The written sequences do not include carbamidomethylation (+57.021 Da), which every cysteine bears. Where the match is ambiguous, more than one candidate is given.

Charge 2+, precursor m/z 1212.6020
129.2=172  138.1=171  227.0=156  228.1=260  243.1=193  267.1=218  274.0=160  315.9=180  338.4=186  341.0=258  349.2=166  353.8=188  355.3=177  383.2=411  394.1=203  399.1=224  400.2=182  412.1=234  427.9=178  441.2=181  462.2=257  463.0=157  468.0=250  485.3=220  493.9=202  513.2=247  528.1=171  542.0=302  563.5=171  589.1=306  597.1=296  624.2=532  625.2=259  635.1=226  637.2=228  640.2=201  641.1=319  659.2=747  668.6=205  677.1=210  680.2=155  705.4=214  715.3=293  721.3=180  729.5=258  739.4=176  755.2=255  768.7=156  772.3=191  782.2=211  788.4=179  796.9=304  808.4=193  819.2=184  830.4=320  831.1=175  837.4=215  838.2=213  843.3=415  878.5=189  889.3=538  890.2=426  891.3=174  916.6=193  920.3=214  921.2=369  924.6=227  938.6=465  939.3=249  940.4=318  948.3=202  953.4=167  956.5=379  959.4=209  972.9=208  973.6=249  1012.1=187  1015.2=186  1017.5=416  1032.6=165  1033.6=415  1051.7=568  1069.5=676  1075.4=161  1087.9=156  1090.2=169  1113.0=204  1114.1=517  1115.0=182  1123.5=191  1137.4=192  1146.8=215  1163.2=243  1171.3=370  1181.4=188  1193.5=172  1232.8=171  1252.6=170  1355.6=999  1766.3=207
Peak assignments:
* 1355.6 = y14
* 659.2 = b6
* 1069.5 = b10
* 889.3 = y9
* 1017.5 = y10
* 843.3 = b8
* 956.5 = b9
* 1171.3 = y12
* 641.1 = b6-H2O
* 940.4 = y19++
* 228.1 = b2
* 462.2 = y4
* 939.3 = b9-NH3
* 721.3 = y7
* 739.4 = b7-NH3
* 528.1 = b5-NH3
Potential peptides:
1. LNESTNPSLIPSGPQPASATSAER (99%)
Explained intensity: 25% | Bond coverage: 11 of 23 | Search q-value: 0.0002 | Organism: Drosophila melanogaster | Residues whose order the peaks leave open: L1-N2, E3-T5, P7-S8, P11-S12, G13-P14, P16-A17, S18-T20, S21-R24

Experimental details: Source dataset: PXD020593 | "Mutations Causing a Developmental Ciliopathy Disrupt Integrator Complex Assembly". The study covers Drosophila melanogaster and Homo sapiens. Conditions of this sample: strain: S2. Protease: trypsin. The experiment used Orbitrap Fusion as its mass spectrometer. Low-resolution MS/MS; allow 0.5 m/z on fragment masses.